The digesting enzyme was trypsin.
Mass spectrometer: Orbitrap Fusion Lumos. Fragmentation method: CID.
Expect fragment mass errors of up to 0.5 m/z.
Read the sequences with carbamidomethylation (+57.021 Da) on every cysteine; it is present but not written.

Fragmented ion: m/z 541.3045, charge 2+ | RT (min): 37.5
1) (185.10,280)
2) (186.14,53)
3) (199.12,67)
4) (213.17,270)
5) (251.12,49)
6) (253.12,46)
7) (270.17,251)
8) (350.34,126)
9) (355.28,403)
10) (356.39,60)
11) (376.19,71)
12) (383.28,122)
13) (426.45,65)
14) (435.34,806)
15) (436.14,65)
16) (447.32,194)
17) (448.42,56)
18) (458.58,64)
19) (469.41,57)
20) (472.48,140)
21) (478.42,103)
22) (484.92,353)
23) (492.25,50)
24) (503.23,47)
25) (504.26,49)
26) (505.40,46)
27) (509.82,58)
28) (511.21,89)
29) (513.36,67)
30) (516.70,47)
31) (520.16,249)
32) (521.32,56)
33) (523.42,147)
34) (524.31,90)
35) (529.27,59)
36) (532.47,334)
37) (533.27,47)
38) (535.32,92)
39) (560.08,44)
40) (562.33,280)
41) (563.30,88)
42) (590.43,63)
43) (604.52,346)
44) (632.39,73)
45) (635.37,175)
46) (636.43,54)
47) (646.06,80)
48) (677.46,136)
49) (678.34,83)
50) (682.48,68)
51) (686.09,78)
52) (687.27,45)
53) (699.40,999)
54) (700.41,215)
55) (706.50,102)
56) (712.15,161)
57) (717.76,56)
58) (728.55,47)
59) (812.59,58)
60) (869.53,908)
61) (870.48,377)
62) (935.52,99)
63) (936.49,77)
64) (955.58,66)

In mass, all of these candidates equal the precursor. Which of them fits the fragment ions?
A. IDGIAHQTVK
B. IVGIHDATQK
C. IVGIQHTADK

IVGIHDATQK, candidate B. Tally of matched b and y ions: 2 for A, 16 for B and 11 for C.

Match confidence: 0.99
What each peak is:
376.19,y3
447.32,y4
562.33,y5
699.40,y6
350.34,y6 2+
812.59,y7
869.53,y8
435.34,y8 2+
484.92,y9 2+
213.17,b2
270.17,b3
383.28,b4
635.37,b6
706.50,b7
935.52,b9
185.10,a2
355.28,a4
532.47,p-H2O 2+
448.42,y4 isotope
563.30,y5 isotope
636.43,b6 isotope
700.41,y6 isotope
870.48,y8 isotope